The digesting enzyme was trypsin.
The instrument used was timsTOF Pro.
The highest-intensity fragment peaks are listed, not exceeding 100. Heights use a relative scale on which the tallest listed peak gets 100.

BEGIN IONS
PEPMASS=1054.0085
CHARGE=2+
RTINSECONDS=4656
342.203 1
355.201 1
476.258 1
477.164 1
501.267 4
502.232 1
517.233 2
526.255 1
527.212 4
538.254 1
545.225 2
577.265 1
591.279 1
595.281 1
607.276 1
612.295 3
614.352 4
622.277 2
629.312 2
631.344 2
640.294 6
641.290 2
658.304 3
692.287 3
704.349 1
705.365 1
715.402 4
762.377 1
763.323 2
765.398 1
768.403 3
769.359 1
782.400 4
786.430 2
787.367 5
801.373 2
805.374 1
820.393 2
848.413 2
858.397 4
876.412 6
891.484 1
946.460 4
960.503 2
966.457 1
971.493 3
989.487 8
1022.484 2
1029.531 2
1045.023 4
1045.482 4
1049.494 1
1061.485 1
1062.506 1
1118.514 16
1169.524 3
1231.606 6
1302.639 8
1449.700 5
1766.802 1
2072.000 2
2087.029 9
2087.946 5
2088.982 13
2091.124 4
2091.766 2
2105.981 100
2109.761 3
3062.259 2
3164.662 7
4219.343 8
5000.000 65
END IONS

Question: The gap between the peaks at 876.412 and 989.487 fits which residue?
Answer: Measured gap 113.075 versus residue mass 113.084: a match to leucine or isoleucine (L/I).

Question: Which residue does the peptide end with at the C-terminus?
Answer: K, that is, lysine.

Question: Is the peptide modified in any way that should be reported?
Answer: Yes, record carbamidomethylation on C13.

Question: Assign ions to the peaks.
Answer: {"y3-NH3": 355.201, "y4": 501.267, "b6-H2O": 527.212, "b6": 545.225, "y5": 614.352, "b7-H2O": 640.294, "b7": 658.304, "y6": 715.402, "y7": 786.430, "b8-H2O": 787.367, "b8": 805.374, "a9": 848.413, "b9-H2O": 858.397, "b9": 876.412, "y8": 946.460, "b10-H2O": 971.493, "b10": 989.487, "parent-NH3(2+)": 1045.482, "y9": 1061.485, "y10": 1118.514, "y11": 1231.606, "y12": 1302.639, "y13": 1449.700}

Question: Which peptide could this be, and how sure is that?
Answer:
#1 GVEDGSIFAIGDC[+57.0215]ATIEQPK [firm]

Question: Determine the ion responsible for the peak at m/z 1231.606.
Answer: The ion at m/z 1231.606 is y11, corresponding to the last 11 residues (IGDCATIEQPK), charge 1+.